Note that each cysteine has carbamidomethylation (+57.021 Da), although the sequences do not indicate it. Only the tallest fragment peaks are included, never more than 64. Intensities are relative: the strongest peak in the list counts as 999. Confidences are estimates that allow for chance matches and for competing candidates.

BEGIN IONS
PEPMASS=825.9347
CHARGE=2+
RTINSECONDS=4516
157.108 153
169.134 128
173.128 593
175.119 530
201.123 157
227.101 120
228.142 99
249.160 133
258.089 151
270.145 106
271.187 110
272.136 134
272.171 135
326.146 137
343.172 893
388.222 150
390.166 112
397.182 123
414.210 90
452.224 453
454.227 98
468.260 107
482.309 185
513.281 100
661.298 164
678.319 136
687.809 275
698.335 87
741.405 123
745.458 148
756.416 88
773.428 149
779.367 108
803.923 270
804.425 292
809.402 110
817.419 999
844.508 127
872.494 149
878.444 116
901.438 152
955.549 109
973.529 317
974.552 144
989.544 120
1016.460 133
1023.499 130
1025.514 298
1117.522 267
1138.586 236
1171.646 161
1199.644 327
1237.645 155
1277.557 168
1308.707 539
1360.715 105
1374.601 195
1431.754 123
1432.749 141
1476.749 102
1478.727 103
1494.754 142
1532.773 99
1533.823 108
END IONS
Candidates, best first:
1. RADAVLFVTPEYNR | confident
Molecular formula: C74H115N21O22
Calculated monoisotopic mass: 1649.8526 Da
Error: +1.4 ppm
Peak identities: 157.108 (y1-18), 173.128 (int VT-28), 175.119 (y1), 201.123 (int VT), 227.101 (int PE), 228.142 (b2), 272.136 (y2-17), 326.146 (b3-17), 343.172 (b3), 390.166 (int PEY), 397.182 (b4-17), 414.210 (b4), 452.224 (y3), 513.281 (b5), 661.298 (y5-17), 678.319 (y5), 756.416 (b7-17), 773.428 (b7), 779.367 (y6), 817.419 (prec-17^2+), 844.508 (a8), 872.494 (b8), 878.444 (y7), 955.549 (b9-18), 973.529 (b9), 1025.514 (y8), 1138.586 (y9), 1171.646 (a11), 1199.644 (b11), 1237.645 (y10), 1308.707 (y11), 1476.749 (b13), 1494.754 (y13)

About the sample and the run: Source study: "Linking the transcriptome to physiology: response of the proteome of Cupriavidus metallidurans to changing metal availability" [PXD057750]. The sample material stems from Cupriavidus metallidurans CH34. Sample conditions: medium: Tris-buffered mineral salt medium with sodium gluconate. The digesting enzyme was trypsin. The fragmentation method was HCD, and the measurements were made on Orbitrap Exploris 480.